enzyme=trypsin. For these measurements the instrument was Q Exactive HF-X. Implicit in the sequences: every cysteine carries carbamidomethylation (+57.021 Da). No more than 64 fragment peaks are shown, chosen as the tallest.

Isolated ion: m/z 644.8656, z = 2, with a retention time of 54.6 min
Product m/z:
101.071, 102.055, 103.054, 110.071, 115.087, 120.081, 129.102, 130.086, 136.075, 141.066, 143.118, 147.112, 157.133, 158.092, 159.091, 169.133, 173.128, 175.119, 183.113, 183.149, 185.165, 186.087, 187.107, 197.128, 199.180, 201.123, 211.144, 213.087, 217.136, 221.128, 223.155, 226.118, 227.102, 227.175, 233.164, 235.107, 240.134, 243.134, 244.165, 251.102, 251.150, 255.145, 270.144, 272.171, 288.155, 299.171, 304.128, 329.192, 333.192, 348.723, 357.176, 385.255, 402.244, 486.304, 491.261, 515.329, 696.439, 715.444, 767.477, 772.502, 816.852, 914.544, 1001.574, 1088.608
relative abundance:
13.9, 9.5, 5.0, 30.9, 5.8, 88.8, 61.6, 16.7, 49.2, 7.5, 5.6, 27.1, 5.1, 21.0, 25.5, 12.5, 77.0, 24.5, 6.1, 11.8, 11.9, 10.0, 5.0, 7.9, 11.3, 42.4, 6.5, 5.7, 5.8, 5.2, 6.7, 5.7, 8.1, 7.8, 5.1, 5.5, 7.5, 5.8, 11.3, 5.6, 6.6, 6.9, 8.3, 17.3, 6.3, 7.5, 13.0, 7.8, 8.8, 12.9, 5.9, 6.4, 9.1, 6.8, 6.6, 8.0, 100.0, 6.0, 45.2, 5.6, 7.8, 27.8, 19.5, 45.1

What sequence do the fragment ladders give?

Precursor m/z 644.8656, charge 2+, neutral mass 1287.717 Da.

With water plus a proton (19.018) as the starting point, the y ladder from the C-terminus reads:
y1 175.119: +156.101 = R
y2 272.171: +97.052 = P
y3 385.255: +113.084 = L/I
y4 486.304: +101.049 = T
y6 696.439: +210.135 = a gap (could be L/I + P, in either order)
y7 767.477: +71.038 = A
y8 914.544: +147.067 = F
y9 1001.574: +87.030 = S
y10 1088.608: +87.034 = S
Subtract the last y ion from the whole peptide (MH+): 200.12 = a gap (could be L/I + S, or T + V, in either order)

For the b series, read from the N-terminus and start from a proton (1.007):
b2 201.123: +200.116 = a gap (could be L/I + S, or T + V, in either order)
b3 288.155: +87.032 = S

Together the steps give [200.116]SSFA[210.135]TLPR, with each open stretch written as its mass. L stands for leucine or isoleucine, which have the same mass.

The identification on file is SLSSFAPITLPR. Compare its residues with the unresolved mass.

The gap of 200.116 is SL, calculated 200.116.
The gap of 210.135 is PI, calculated 210.137.
Its calculated mass is 1287.719 Da, and the precursor gives 1287.717.

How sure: 99%
Fragment ions:
120.081: imm. F
158.092: y1-NH3
173.128: a2
175.119: y1
183.113: b2-H2O
183.149: internal PI-CO
201.123: b2
211.144: internal PI
235.107: internal SF
255.145: y2-NH3
270.144: b3-H2O
272.171: y2
288.155: b3
348.723: y6^2
357.176: b4-H2O
385.255: y3
486.304: y4
696.439: y6
767.477: y7
914.544: y8
1001.574: y9
1088.608: y10